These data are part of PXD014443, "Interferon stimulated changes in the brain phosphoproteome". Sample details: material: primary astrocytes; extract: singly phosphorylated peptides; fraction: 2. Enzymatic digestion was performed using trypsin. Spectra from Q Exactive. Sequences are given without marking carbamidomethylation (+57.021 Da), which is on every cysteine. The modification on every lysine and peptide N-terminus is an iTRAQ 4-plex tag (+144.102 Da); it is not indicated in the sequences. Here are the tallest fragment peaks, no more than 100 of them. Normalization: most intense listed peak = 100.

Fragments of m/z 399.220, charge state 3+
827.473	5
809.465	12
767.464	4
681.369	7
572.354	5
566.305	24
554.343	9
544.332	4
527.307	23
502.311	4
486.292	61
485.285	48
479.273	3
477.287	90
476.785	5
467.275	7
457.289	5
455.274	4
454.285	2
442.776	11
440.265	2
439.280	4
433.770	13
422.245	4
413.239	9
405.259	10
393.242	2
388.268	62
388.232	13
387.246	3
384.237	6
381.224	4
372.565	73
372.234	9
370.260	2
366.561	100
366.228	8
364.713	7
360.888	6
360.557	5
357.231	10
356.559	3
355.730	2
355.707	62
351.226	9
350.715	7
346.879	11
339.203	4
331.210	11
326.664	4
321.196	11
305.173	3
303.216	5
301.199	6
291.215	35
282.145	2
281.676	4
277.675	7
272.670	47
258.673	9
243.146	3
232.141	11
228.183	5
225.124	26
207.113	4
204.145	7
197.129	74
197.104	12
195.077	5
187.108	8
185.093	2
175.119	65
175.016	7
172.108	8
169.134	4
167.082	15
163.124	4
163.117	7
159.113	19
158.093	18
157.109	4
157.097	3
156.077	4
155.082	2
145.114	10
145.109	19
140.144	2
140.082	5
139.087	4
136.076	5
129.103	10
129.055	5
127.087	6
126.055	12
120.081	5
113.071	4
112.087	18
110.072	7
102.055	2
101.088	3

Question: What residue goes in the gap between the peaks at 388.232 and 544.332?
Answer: Measured gap 156.100 versus residue mass 156.101: a match to arginine (R).

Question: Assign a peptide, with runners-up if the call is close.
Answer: SVGRPS[Phospho]PK
Assignment confidence: confident, 99%

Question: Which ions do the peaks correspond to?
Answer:
* 291.215 = y_1 +K
* 388.268 = y_2 +P
* 326.664 = y_4²⁺ +PS[Phospho]
* 232.141 = b_1 +S
* 331.210 = b_2 +V
* 388.232 = b_3 +G
* 544.332 = b_4 +R
* 272.670 = b_4²⁺
* 321.196 = b_5²⁺ +P
* 370.260 = y_2-H2O
* 457.289 = y_3-H3PO4
* 554.343 = y_4-H3PO4
* 277.675 = y_4-H3PO4²⁺
* 355.730 = y_5-H3PO4²⁺
* 767.464 = y_6-H3PO4
* 384.237 = y_6-H3PO4²⁺
* 433.770 = y_7-H3PO4²⁺
* 527.307 = b_4-NH3
* 355.707 = b_6-H3PO4²⁺
* 204.145 = a_1
* 303.216 = a_2
* 366.561 = prec-H3PO4³⁺
* 112.087 = Imm-R-NH3
* 145.109 = cleaved tag

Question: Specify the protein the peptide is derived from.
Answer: USP6 N-terminal-like protein (Usp6nl, Q80XC3), residues 389 to 396.

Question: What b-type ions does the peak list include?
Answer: b1, b2, b3, b4 and b5.

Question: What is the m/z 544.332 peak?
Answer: The peak at m/z 544.332 is the ion b_4, which here means the first 4 residues (SVGR), charge 1+.